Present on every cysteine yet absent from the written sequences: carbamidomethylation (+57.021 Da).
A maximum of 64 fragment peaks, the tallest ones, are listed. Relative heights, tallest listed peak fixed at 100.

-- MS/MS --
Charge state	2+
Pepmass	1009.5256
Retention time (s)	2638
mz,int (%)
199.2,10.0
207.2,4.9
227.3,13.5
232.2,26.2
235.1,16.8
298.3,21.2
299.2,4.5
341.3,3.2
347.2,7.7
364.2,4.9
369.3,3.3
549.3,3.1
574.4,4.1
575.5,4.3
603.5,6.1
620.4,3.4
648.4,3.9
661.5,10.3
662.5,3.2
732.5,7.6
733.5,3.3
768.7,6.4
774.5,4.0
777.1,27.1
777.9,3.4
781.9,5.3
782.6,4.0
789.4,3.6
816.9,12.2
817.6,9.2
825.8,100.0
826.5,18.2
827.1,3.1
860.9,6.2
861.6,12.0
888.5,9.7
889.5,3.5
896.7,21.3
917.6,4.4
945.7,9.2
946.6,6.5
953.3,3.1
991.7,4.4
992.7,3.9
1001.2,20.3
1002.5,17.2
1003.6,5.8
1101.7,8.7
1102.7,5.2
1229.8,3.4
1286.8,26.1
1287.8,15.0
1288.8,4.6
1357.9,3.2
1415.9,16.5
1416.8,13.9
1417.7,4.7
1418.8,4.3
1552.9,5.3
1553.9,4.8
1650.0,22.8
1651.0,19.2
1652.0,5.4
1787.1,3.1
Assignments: 232.2 (y2), 347.2 (y3), 574.4 (y5), 661.5 (y6), 774.5 (y7), 888.5 (y8), 1002.5 (y9), 1101.7 (y10), 1229.8 (y11), 1286.8 (y12), 1415.9 (y13), 1552.9 (y14), 777.1 (y14(2+)), 1650.0 (y15), 825.8 (y15(2+)), 896.7 (y17(2+)), 227.3 (b2), 298.3 (b3), 369.3 (b4), 603.5 (b6), 732.5 (b7), 789.4 (b8), 917.6 (b9), 1357.9 (b13), 1787.1 (b17), 199.2 (a2), 341.3 (a4), 575.5 (a6), 662.5 (y6 M+1), 733.5 (b7 M+1), 889.5 (y8 M+1), 1003.6 (y9 M+1), 1287.8 (y12 M+1), 1416.8 (y13 M+1), 1553.9 (y14 M+1), 1651.0 (y15 M+1)
Best candidate: LIAAPHEGQVNNLSQVDGR
ID confidence: 0.99
Not ruled out: -
PTMs: none
Theoretical neutral mass: 2017.0341 Da
Error: +1.3 ppm
Explained intensity: 71%
Bonds covered: 15 of 18
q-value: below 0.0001
Taxon: Toxoplasma gondii
Precursor neutral mass: 2017.037 Da

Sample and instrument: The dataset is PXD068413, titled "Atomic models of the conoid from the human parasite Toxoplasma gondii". The sample was taken from Toxoplasma gondii. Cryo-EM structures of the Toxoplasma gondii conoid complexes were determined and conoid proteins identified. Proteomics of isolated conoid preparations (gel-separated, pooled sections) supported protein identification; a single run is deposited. Isolated conoid preparation run on 12% Bis-Tris SDS-PAGE, lanes cut into three sections and pooled, in-gel trypsin digestion; 2 h gradient on C18 CSH nanocolumn, Orbitrap Eclipse OT-IT-HCD. The peptides come from proteins digested with trypsin. Which instrument? Orbitrap Eclipse. Low-resolution MS/MS; allow 0.5 m/z on fragment masses.